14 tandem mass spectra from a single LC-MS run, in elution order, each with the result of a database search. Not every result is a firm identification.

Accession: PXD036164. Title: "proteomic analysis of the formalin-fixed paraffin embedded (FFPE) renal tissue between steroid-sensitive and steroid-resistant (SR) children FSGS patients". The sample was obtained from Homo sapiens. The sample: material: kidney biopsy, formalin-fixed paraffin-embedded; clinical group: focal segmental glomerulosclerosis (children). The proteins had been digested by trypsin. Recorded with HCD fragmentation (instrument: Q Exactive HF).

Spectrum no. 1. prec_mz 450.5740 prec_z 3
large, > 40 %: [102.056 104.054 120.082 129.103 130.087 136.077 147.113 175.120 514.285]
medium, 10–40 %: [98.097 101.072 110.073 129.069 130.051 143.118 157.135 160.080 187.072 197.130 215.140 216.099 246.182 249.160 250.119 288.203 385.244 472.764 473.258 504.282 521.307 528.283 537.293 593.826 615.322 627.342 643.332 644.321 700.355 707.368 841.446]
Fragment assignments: {"E immonium": 102.056, "y_1-H2O": 129.103, "y_1": 147.113, "F immonium": 120.082, "y_1-NH3": 130.087, "b_4": 514.285, "Q immonium": 101.072, "b_5": 643.332, "y_3++": 197.130, "y_4-NH3": 504.282, "y_6": 707.368, "b_3": 385.244, "y_4": 521.307, "b_6": 700.355, "y_2": 246.182}
Candidate peptides:
1. K(me)LEEEGEQFVK (prob. 0.85)

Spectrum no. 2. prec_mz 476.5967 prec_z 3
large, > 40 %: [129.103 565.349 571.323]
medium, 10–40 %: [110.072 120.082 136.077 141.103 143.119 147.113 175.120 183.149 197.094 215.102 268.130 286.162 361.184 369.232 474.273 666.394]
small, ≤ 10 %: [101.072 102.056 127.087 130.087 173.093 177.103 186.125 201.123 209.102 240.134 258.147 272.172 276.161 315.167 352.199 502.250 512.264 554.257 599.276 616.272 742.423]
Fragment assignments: {"y_5": 571.323, "y_1": 175.120, "y_5++": 286.162, "y_3": 361.184, "y_4": 474.273, "E immonium": 102.056, "b_4": 616.272, "b_2": 258.147, "b_2-H2O": 240.134}
Candidate peptides:
1. KEWD(cam)LKPIADR (prob. 0.40)
2. KE(cam)WDLKPIADR (prob. 0.15)
3. (cam)-KEWDLKPIADR (prob. 0.10)

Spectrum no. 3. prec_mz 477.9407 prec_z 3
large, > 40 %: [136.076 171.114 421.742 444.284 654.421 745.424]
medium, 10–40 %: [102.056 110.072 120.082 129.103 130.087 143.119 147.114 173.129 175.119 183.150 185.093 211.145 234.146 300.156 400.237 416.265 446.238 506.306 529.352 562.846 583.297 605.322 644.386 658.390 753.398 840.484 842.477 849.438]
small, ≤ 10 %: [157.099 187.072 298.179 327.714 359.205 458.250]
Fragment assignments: {"Y immonium": 136.076, "y_9++": 506.306, "y_10++": 562.846, "y_1": 175.119, "y_3": 400.237, "y_11++": 644.386}
Candidate peptides:
1. SGYLAGDK(me)LLPQR (prob. 0.30)
2. SGYLAGD(me)KLLPQR (prob. 0.10)

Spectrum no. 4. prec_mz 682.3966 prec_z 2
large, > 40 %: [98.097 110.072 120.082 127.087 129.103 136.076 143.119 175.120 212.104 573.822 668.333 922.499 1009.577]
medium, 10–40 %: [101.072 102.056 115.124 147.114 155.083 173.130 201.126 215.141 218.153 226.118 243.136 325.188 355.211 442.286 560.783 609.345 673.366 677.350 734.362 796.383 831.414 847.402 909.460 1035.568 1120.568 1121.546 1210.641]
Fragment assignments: {"H immonium": 110.072, "y_8": 922.499, "y_1-H2O": 129.103, "b_8": 1009.577, "b_9++": 573.822, "y_1": 147.114, "y_3": 355.211, "y_2": 218.153, "b_3": 442.286, "y_9": 1035.568, "a_1": 115.124, "b_10++": 609.345, "E immonium": 102.056, "y_2-NH3": 201.126}
Candidate peptides:
1. K(me)WLPELVEHAK (prob. 0.90)

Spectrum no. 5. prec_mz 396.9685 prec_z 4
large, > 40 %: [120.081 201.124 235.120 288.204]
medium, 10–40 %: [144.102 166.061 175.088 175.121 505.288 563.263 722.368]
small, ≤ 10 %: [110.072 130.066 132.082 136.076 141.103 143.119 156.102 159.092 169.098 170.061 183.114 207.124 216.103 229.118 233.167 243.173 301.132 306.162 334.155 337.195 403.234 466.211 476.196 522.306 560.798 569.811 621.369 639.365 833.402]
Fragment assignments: {"F immonium": 120.081, "y_2": 288.204, "y_8++": 505.288, "internal PMK(me)VHD": 722.368, "y_1": 175.121, "W immonium": 159.092, "a_2": 233.167, "H immonium": 110.072, "y_5": 639.365, "y_8+++": 337.195, "y_9++": 569.811, "y_3": 403.234}
Candidate peptides:
1. LFWEPMK(me)VHDIR (prob. 0.85)

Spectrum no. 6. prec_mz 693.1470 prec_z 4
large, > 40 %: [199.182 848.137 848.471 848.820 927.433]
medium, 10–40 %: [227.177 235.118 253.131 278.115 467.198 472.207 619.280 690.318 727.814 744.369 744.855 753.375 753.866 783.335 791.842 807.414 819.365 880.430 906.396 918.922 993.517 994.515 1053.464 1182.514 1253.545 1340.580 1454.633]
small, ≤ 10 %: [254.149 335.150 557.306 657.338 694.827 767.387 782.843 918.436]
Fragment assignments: no ion series assigned
Candidate peptides: unidentified

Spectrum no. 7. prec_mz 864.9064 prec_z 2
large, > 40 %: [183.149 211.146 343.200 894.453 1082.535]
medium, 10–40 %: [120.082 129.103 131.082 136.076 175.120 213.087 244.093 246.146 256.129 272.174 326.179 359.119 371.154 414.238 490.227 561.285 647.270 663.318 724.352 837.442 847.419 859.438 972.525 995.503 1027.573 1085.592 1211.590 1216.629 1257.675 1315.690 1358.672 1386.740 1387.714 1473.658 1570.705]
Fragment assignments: {"y_10": 1082.535, "y_8": 894.453, "y_11": 1211.590, "y_9": 995.503, "y_6": 724.352, "y_5": 561.285, "y_2": 272.174, "y_13": 1473.658, "a_1": 131.082, "Y immonium": 136.076, "F immonium": 120.082, "internal PD": 213.087, "y_14": 1570.705, "y_1": 175.120, "b_5": 647.270, "b_3": 371.154, "b_2": 256.129, "y_7": 837.442}
Candidate peptides:
1. (cam)-TPDFESTGLYSAMPR (prob. 0.80)

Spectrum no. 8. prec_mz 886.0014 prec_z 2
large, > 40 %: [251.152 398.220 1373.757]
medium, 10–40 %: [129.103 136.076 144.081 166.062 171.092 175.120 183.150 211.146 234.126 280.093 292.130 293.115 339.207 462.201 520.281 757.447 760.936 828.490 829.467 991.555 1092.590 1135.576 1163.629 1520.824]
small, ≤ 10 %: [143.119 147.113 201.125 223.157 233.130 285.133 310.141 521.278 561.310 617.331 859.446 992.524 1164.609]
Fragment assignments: {"b_3": 398.220, "b_2": 251.152, "y_13": 1373.757, "y_7": 757.447, "y_14": 1520.824, "y_10": 1092.590, "y_8": 828.490, "Y immonium": 136.076, "y_11": 1163.629, "y_1-H2O": 129.103, "internal PL-CO": 183.150, "y_9": 991.555, "internal PL": 211.146, "y_15++": 829.467, "y_14++": 760.936, "internal PLATYA": 617.331, "a_2": 223.157, "y_1": 147.113, "internal IS": 201.125}
Candidate peptides:
1. IHFPLATYAPVISAE(me)K (prob. 0.80)

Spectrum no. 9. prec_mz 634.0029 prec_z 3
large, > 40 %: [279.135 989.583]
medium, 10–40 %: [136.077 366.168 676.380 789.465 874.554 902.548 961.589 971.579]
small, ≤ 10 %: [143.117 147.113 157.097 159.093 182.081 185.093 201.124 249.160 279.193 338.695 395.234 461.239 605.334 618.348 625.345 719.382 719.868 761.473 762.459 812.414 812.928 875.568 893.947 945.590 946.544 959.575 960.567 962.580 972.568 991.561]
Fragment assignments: {"Y immonium": 136.077, "W immonium": 159.093, "a_2": 249.160, "y_13++": 812.414, "y_10++": 618.348, "y_1": 147.113, "y_12++": 719.382, "y_14++": 893.947}
Candidate peptides:
1. IYWSDFK(me)EDVIETIK (prob. 0.20)
2. IYWSDFKEDVIE(me)TIK (prob. 0.05)
3. IYWSDFKE(me)DVIETIK (prob. 0.05)
4. IYWSDFKED(me)VIETIK (prob. 0.05)

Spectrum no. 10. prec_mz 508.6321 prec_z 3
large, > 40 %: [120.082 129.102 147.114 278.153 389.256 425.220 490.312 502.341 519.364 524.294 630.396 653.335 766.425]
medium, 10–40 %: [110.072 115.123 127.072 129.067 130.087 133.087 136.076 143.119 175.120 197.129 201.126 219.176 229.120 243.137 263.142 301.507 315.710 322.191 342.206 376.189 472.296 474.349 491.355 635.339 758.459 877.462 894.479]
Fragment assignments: {"b_4": 502.341, "F immonium": 120.082, "b_3": 389.256, "y_5": 653.335, "b_5": 630.396, "y_3": 425.220, "y_2": 278.153, "y_1": 147.114, "y_1-H2O": 129.102, "y_6": 766.425, "y_4": 524.294, "b_6": 758.459, "a_4": 474.349, "internal EV": 229.120, "y_7-NH3": 877.462, "internal EV-CO": 201.126, "a_1": 115.123, "internal LE": 243.137, "y_1-NH3": 130.087, "internal EVF": 376.189, "y_7": 894.479, "internal LEV": 342.206}
Candidate peptides:
1. K(me)VFLQQLEVFMK (prob. 0.90)

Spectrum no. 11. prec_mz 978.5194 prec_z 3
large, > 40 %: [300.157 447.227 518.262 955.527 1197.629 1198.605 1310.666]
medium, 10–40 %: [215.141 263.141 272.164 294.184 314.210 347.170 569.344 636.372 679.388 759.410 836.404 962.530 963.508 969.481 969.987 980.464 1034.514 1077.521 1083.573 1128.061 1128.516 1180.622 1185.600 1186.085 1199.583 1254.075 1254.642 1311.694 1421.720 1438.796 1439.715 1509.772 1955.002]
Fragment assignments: {"b_22-NH3++": 1197.629, "y_23++": 1310.666, "b_24-H2O++": 1311.694, "b_3": 314.210, "b_2": 215.141, "y_21++": 1185.600, "b_9-H2O": 962.530, "y_2": 294.184, "b_20-NH3++": 1083.573, "y_5": 636.372, "b_6": 679.388}
Candidate peptides:
1. TIVLHDTSLPDVSATDFEK(me)VDLTQFK (prob. 0.15)
2. TIVLHDTSLPDVSATDFE(me)KVDLTQFK (prob. 0.05)
3. TIVLHDTSLPD(me)VSATDFEKVDLTQFK (prob. 0.05)

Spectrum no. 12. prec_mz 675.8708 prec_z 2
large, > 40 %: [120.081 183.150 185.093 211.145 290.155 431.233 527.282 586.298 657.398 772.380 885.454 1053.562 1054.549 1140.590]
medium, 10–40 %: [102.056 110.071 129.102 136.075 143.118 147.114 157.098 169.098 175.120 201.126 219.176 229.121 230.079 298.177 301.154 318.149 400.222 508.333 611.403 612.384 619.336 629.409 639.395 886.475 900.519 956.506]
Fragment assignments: {"y_9": 1053.562, "y_9++": 527.282, "y_6": 772.380, "y_5": 586.298, "b_2": 211.145, "y_10": 1140.590, "a_2": 183.150, "y_7": 885.454, "y_1-H2O": 129.102, "y_1": 147.114, "y_8": 956.506, "y_4": 400.222, "b_3": 298.177, "y_3": 301.154}
Candidate peptides:
1. LPSPALWWVN(-nh3)GK (prob. 0.70)

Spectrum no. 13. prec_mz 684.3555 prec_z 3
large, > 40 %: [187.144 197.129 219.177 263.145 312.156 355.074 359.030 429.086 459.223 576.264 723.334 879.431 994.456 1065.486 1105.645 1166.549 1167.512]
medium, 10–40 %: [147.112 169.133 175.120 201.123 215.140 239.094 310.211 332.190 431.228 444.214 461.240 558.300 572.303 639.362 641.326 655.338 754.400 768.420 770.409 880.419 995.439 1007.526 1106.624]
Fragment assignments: {"y_6": 723.334, "internal PVD": 312.156, "y_8": 994.456, "y_10": 1166.549, "b_2-H2O": 197.129, "y_5": 576.264, "y_9": 1065.486, "internal PVDF": 459.223, "y_7": 879.431, "a_2": 187.144, "b_2": 215.140, "y_4": 461.240, "b_3-H2O": 310.211, "y_1": 147.112, "y_4-NH3": 444.214, "y_3": 332.190, "y_2-NH3": 201.123, "b_7-H2O": 768.420, "b_6": 639.362}
Candidate peptides:
1. ITLPVDFVTADK(fo)FDENAK (prob. 0.90)

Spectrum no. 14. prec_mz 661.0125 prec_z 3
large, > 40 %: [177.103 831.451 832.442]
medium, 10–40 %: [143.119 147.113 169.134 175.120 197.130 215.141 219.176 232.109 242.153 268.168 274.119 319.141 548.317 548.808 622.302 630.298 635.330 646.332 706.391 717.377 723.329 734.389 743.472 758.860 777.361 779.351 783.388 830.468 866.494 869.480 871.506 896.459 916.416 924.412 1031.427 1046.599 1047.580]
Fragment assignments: {"y_8": 831.451, "b_6": 777.361, "b_7": 924.412, "b_5": 630.298, "y_6": 635.330, "y_1": 175.120, "y_7-NH3": 717.377, "a_1": 143.119, "y_7": 734.389, "b_2": 242.153}
Candidate peptides:
1. (cam)-LAMQEFM(ox)ILPVGAANFR (prob. 0.70)